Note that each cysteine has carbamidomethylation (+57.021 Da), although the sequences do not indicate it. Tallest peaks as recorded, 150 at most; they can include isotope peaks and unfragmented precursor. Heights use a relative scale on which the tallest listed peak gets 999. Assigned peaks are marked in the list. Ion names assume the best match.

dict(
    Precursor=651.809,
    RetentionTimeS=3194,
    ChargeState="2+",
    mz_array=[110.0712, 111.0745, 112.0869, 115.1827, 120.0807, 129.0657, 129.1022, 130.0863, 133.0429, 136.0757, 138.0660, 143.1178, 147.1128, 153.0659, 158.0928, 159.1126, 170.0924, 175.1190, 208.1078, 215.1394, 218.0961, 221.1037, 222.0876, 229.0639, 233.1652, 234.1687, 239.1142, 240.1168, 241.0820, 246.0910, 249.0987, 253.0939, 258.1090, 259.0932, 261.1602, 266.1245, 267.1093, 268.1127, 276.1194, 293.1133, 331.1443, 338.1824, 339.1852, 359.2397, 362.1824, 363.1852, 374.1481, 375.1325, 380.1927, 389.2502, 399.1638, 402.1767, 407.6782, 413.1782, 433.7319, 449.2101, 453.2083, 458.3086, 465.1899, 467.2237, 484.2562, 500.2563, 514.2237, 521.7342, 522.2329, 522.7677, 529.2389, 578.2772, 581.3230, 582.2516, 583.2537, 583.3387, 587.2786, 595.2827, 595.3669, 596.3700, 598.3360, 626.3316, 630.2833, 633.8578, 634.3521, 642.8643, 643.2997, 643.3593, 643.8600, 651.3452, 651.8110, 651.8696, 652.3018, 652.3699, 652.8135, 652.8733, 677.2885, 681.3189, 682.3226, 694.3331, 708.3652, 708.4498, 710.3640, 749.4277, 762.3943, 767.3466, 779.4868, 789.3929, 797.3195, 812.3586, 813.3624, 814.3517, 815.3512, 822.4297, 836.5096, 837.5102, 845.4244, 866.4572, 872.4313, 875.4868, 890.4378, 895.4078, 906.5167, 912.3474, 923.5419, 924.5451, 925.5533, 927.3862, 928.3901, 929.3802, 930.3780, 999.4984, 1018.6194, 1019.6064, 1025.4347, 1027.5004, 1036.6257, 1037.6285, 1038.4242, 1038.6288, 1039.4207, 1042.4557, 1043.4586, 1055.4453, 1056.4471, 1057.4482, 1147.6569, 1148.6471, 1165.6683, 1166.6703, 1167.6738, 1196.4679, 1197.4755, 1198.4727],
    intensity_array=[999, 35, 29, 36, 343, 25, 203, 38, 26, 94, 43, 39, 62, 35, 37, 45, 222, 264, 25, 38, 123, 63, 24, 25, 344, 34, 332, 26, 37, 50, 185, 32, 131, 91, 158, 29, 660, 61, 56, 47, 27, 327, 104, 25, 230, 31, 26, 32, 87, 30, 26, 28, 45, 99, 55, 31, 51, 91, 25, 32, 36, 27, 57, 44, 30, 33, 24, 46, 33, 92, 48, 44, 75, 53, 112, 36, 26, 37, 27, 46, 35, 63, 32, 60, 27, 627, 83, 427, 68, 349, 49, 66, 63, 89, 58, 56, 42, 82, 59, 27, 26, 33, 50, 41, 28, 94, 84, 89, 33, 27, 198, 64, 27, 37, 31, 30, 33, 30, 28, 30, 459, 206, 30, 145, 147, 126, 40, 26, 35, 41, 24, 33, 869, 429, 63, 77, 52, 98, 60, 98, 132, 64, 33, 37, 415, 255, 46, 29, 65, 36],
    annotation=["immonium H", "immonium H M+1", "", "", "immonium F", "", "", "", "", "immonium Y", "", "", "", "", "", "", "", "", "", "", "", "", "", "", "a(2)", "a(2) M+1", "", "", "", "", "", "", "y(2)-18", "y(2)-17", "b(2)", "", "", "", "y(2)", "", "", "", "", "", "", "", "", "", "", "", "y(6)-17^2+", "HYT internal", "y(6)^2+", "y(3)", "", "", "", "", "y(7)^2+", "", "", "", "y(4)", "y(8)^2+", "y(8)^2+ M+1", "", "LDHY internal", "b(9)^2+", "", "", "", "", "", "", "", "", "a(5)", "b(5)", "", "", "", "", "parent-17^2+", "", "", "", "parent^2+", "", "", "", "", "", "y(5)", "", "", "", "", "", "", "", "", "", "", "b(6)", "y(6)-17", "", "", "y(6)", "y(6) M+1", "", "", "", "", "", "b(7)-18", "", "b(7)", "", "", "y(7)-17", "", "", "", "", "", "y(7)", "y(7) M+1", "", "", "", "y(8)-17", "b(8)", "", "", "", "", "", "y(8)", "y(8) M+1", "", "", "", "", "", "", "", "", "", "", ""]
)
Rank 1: FLLDHYTHQE
Confidence: 0.99
Modifications: none
Monoisotopic mass: 1301.6041 Da
Intensity explained: 24%
Backbone bonds with an ion: 8 of 9
From protein: Dihydrofolate synthase/folylpolyglutamate synthase (GQ588_12965, A0A857DN49)
Location: 432-441
Residues whose order the peaks leave open: F1-L2

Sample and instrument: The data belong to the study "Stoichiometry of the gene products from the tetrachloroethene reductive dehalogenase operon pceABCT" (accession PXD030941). Derived from Dehalobacter restrictus. The peptides come from proteins digested with trypsin. Fragment spectra were generated by HCD and measured on Orbitrap Exploris 480.